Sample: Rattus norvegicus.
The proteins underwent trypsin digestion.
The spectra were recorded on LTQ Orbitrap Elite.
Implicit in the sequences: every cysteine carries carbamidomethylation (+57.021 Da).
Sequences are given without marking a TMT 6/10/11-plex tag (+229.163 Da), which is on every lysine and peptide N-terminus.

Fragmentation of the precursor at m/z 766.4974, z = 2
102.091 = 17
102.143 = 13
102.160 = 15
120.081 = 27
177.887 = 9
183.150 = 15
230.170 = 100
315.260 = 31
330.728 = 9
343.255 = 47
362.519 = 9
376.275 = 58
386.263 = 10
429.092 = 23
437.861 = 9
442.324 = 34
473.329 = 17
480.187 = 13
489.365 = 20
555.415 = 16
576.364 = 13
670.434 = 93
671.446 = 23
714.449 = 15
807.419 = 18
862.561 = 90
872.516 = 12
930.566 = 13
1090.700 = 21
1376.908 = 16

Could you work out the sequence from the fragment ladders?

The uncharged mass of the precursor at m/z 766.4974 (2+) is 1530.980 Da.

Reading from the C-terminal end, the y series starts at water plus a proton (19.018):
y1 376.275: +357.257 = K(+229.16)
y2 489.365: +113.090 = L/I
y? 862.561: +373.196 = residues left unassigned
Gap from the last y ion to MH+: 669.43 = residues left unassigned

b series from the N-terminal end, starting value H+ (1.007):
b1 343.255: +342.248 = L/I with the terminal +229.16
b2 442.324: +99.069 = V
b3 555.415: +113.091 = L/I
b4 670.434: +115.019 = D
b6 930.566: +260.132 = perhaps L/I + M(+15.99), or P + Y (order unknown)
Remainder from the last b ion to MH+ minus water: 583.41 = residues left unassigned

Joining the ladders at b 930.566 and y 489.365: 113.06 = L/I

Result: LVLD{260.132}LLK, incomplete where a mass is shown. Leu and Ile weigh the same, so both are written L.

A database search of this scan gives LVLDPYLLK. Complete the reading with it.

PY accounts for the 260.132 gap (calc. 260.116).
The peptide's calculated mass is 1530.979 Da.

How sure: high
Identified fragments: tag ion 230.170, a1 315.260, b1 343.255, y1 376.275, b2 442.324, y2 489.365, b3 555.415, b4 670.434, y5 862.561, b6 930.566